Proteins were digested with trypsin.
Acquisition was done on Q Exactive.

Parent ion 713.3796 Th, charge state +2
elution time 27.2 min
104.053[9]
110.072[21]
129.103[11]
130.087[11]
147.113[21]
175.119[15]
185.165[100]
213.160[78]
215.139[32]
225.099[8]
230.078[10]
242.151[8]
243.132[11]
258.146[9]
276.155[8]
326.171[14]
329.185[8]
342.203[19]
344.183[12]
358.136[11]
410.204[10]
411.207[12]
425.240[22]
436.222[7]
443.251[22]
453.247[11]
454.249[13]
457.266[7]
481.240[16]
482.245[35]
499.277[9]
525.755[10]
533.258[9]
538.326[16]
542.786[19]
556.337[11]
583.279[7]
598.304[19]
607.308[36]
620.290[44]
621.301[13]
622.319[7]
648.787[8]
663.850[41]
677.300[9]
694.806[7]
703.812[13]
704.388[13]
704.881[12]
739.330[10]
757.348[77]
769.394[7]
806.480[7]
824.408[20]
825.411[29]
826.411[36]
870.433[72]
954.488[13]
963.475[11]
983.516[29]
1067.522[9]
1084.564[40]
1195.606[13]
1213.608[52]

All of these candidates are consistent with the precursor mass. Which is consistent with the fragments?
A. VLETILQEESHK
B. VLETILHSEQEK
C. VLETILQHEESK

B fits best.

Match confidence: highly likely, 90%
Fragment annotation: y1 (147.11), y2 (276.16), y4 (533.26), y5 (620.29), y6 (757.35), y7 (870.43), y8 (983.52), y9 (1084.56), y9^2 (542.79), y10 (1213.61), y10^2 (607.31), y11^2 (663.85), b2 (213.16), b3 (342.20), b4 (443.25), b5 (556.34), b7 (806.48), y1-H2O (129.10), y1-NH3 (130.09), y2-H2O (258.15), y10-H2O (1195.61), y10-H2O^2 (598.30), b4-H2O (425.24), b5-H2O (538.33), a2 (185.17), internal TI (215.14), internal HS (225.10), internal LE (243.13), internal LET-H2O (326.17), internal LET (344.18), internal LETI (457.27), imm H (110.07), y5 13C (621.30)